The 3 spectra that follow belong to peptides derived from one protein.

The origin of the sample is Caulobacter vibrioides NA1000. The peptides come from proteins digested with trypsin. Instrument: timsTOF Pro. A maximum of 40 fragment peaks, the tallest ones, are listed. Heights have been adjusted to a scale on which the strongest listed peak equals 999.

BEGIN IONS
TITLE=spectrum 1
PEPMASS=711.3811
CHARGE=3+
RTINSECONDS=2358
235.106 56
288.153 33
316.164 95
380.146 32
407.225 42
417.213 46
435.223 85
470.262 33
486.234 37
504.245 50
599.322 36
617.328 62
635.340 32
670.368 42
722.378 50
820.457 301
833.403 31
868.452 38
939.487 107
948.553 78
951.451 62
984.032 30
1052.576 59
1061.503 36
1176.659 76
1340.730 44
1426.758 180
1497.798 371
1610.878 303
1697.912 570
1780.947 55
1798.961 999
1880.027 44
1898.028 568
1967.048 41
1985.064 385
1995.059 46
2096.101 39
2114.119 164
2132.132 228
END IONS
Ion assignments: {"b2": 235.106, "SVT internal": 288.153, "b3-H2O": 316.164, "SYE internal": 380.146, "b4-H2O": 417.213, "b4": 435.223, "b5-H2O": 504.245, "b6-H2O": 617.328, "b6": 635.340, "y12(2+)": 670.368, "y8": 820.457, "y9": 948.553, "y19-H2O(2+)": 984.032, "y11": 1176.659, "y13": 1426.758, "y14": 1497.798, "y15": 1610.878, "y16": 1697.912, "y17-H2O": 1780.947, "y17": 1798.961, "y18-H2O": 1880.027, "y18": 1898.028, "y19-H2O": 1967.048, "y19": 1985.064, "precursor": 2132.132}
Peptide call: FSVTSLASYEVKPGLTAYAK 99%

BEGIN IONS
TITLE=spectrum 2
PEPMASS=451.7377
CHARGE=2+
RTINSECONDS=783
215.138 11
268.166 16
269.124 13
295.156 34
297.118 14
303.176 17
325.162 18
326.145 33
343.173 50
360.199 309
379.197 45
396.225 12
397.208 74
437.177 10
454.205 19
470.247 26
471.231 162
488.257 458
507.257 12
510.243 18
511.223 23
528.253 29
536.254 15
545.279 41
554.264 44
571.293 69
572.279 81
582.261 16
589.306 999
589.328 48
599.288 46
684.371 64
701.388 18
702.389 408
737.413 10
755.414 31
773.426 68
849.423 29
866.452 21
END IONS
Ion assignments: {"LT internal": 215.138, "y5(2+)": 295.156, "y2": 303.176, "y3-NH3": 343.173, "y3": 360.199, "b4-H2O": 397.208, "y4-H2O": 470.247, "y4-NH3": 471.231, "y4": 488.257, "y5-H2O": 571.293, "y5-NH3": 572.279, "y5": 589.306, "y6": 702.389, "y7-H2O": 755.414, "y7": 773.426}
Peptide call: EALTQGQR 99%

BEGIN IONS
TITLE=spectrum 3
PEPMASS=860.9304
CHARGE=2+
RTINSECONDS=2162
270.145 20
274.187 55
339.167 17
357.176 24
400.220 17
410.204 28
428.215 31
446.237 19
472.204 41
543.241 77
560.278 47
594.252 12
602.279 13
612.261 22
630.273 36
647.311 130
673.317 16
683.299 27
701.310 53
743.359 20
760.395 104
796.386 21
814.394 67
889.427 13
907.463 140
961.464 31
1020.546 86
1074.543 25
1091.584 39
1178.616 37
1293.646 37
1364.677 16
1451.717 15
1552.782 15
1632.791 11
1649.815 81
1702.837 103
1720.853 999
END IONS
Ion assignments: {"b3": 270.145, "y2": 274.187, "b4-H2O": 339.167, "b4": 357.176, "a5": 400.220, "b5-H2O": 410.204, "b5": 428.215, "y4": 446.237, "PTSAD internal": 472.204, "b6": 543.241, "y5": 560.278, "a7": 602.279, "b7-H2O": 612.261, "b7": 630.273, "y6": 647.311, "a8": 673.317, "b8-H2O": 683.299, "b8": 701.310, "y7": 760.395, "b9-H2O": 796.386, "b9": 814.394, "y8": 907.463, "b10": 961.464, "y9": 1020.546, "b11": 1074.543, "y10": 1091.584, "y11": 1178.616, "y12": 1293.646, "y13": 1364.677, "y14": 1451.717, "y16-NH3": 1632.791, "y16": 1649.815, "precursor": 1720.853}
Peptide call: APTSADSALFLSNGDVR 99%

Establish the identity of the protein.
TonB-dependent receptor (CCNA_02910, A0A0H3CBS1).

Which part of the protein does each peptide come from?
EALTQGQR (219-226), APTSADSALFLSNGDVR (273-289), FSVTSLASYEVKPGLTAYAK (313-332).

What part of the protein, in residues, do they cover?
Coverage by residue: 45 of 979 (5%).